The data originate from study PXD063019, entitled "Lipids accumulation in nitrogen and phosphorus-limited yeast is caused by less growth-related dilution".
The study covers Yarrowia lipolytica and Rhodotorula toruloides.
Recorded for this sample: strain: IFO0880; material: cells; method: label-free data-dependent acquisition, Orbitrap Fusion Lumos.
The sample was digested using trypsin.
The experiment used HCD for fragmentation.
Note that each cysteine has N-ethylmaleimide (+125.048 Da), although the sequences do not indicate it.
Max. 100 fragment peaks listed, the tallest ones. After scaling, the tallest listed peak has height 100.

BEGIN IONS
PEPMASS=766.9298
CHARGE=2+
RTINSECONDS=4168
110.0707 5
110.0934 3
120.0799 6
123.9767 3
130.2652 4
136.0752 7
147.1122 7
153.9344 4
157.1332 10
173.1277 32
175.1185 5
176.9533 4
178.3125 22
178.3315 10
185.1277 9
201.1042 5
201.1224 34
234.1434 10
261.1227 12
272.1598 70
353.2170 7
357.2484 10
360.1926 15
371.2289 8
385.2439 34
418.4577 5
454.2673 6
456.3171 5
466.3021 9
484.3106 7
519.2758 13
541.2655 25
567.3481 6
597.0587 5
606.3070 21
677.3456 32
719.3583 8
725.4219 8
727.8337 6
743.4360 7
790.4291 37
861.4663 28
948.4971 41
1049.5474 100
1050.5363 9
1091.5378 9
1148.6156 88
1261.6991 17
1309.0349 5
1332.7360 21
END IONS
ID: SIAIVTSAIASGDLSK [99%]
Mods: none
Molecular formula: C66H117N17O24
Calculated monoisotopic mass: 1531.8457 Da
Explained intensity: 76%
Precursor neutral mass: 1531.845 Da
Fragment assignments: y1+ 147.1122, y2+ 234.1434, y5+ 519.2758, y6+ 606.3070, y7+ 677.3456, y8+ 790.4291, y9+ 861.4663, y10+ 948.4971, y11+ 1049.5474, y12+ 1148.6156, y13+ 1261.6991, y14+ 1332.7360, b2+ 201.1224, b3+ 272.1598, b4+ 385.2439, b5+ 484.3106, b5-H2O+ 466.3021, b6-H2O+ 567.3481, b8-H2O+ 725.4219, a2+ 173.1277, a4+ 357.2484, a5+ 456.3171, int. IA-CO 157.1332, int. IA 185.1277